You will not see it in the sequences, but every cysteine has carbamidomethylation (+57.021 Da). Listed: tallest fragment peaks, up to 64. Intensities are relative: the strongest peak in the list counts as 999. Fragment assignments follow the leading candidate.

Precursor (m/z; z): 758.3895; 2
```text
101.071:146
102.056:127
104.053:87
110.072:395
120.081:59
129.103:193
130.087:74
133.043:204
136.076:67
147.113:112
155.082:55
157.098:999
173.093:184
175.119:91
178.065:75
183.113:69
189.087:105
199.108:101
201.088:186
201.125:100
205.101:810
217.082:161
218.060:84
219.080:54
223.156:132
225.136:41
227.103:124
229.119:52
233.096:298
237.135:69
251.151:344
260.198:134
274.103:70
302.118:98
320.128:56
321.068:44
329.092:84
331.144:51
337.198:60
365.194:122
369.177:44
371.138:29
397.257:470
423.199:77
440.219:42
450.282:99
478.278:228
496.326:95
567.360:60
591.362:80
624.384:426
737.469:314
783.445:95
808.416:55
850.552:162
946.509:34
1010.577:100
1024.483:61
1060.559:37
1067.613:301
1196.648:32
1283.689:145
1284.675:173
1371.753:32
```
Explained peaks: 147.11 [y1], 260.20 [y2], 397.26 [y3], 496.33 [y4], 567.36 [y5], 624.38 [y6], 737.47 [y7], 850.55 [y8], 1010.58 [y9], 1067.61 [y10], 1196.65 [y11], 1283.69 [y12], 233.10 [b2], 320.13 [b3], 129.10 [y1-H2O], 130.09 [y1-NH3], 302.12 [b3-H2O], 205.10 [a2], 189.09 [internal SE-CO], 217.08 [internal SE], 218.06 [internal GC], 219.08 [internal MS], 223.16 [internal HL-CO], 237.14 [internal VH], 251.15 [internal HL], 274.10 [internal SEG], 331.14 [internal GCL], 365.19 [internal GAVH], 102.06 [E immonium], 104.05 [M immonium], 110.07 [H immonium], 133.04 [C(cam) immonium]
Proposed peptide: TMSEGCLLGAVHLK, 99%
Precursor error: +3.9 ppm
Matched intensity: 62%
Backbone bonds with an ion: 12 of 13

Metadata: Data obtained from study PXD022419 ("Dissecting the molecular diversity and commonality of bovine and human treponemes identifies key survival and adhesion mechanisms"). Sample conditions: material: cell pellet. Digestion enzyme: trypsin. Mass spectrometer used: Q Exactive.